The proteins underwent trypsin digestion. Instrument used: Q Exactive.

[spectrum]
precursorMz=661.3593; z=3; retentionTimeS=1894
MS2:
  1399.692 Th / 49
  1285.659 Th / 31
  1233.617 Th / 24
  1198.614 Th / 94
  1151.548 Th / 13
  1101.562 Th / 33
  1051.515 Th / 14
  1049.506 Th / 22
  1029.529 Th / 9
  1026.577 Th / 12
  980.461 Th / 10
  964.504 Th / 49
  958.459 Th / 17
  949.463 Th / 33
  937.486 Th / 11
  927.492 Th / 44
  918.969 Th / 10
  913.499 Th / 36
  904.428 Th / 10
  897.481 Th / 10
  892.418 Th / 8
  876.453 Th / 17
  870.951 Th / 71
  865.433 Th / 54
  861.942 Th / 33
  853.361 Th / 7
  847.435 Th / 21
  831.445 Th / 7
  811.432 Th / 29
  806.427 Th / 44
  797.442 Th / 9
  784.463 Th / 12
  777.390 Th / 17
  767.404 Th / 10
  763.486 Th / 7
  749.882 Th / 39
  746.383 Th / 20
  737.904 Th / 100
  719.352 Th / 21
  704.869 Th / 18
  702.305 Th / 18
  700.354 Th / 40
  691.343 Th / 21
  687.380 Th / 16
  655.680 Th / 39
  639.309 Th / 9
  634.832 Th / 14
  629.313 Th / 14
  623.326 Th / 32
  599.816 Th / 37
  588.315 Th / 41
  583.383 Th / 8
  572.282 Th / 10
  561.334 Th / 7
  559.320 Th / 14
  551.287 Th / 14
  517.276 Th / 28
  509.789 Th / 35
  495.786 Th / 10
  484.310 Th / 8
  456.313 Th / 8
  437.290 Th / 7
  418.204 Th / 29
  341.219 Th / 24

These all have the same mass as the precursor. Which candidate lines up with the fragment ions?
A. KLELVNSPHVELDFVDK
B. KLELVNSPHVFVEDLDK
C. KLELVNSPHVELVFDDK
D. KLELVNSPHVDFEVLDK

A, namely KLELVNSPHVELDFVDK. How many b and y ions does each candidate match? 20 for A, 18 for B, 18 for C and 18 for D.

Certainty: firm, 99%
Fragment matches:
| m/z | ion |
|---|---|
| 865.43 | y(7) |
| 964.50 | y(8) |
| 1101.56 | y(9) |
| 551.29 | y(9)++ |
| 1198.61 | y(10) |
| 599.82 | y(10)++ |
| 1285.66 | y(11) |
| 1399.69 | y(12) |
| 700.35 | y(12)++ |
| 749.88 | y(13)++ |
| 806.43 | y(14)++ |
| 870.95 | y(15)++ |
| 927.49 | y(16)++ |
| 484.31 | b(4) |
| 583.38 | b(5) |
| 784.46 | b(7) |
| 509.79 | b(9)++ |
| 559.32 | b(10)++ |
| 737.90 | b(13)++ |
| 811.43 | b(14)++ |
| 719.35 | y(6)-NH3 |
| 847.44 | y(7)-H2O |
| 691.34 | y(12)-H2O++ |
| 861.94 | y(15)-H2O++ |
| 918.97 | y(16)-NH3++ |
| 655.68 | parent-NH3+++ |